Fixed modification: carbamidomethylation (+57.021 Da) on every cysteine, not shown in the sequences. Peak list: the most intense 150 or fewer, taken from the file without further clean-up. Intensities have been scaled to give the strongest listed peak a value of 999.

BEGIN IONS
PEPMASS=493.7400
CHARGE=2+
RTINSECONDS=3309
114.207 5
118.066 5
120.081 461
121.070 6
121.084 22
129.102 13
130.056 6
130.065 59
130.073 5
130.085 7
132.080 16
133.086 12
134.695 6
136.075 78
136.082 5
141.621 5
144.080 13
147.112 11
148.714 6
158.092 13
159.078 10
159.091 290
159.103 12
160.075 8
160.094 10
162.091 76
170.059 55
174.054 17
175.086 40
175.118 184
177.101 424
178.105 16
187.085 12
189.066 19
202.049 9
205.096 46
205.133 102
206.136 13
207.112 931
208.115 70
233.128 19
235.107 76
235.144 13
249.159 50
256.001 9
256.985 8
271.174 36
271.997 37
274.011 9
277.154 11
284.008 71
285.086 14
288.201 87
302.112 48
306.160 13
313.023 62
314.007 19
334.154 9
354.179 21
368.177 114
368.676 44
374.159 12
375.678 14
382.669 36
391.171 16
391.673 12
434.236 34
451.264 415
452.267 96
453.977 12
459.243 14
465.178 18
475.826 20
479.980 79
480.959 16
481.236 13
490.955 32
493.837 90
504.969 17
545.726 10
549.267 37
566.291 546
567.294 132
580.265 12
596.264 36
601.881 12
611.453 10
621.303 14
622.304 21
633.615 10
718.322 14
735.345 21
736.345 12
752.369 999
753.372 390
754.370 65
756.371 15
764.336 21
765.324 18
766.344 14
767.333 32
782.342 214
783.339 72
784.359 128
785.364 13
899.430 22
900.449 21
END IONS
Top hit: SFWDYIR (confidence 99%)
PTMs: none
Calculated mass: 985.4658 Da
Precursor error: -0.3 ppm
Taxon: Homo sapiens
Stretches of unproven order: none
Fragment matches: y1 +R at 175.118, y2 +I at 288.201, y3 +Y at 451.264, y4 +D at 566.291, y5 +W at 752.369, y6 +F at 899.430, b2 +SF at 235.107, y1-NH3 at 158.092, y2-NH3 at 271.174, y3-NH3 at 434.236, y4-NH3 at 549.267, y5-NH3 at 735.345, y5-NH3++ at 368.177, a2 at 207.112, YI-CO internal at 249.159, YI internal at 277.154, WD internal at 302.112, FW-CO internal at 306.160, FW internal at 334.154, WDY internal at 465.178, Imm-F at 120.081, Imm-Y at 136.075, Imm-W at 159.091, Imm-F isotope at 121.084, Imm-W isotope at 160.094, a2 isotope at 208.115, y5-NH3++ isotope at 368.676, y3 isotope at 452.267, y4 isotope at 567.294, y5-NH3 isotope at 736.345, y5 isotope at 753.372, y5 2nd isotope at 754.370

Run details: The sample analysed here came from Homo sapiens. Cleaved with trypsin. MS/MS fragmentation: HCD.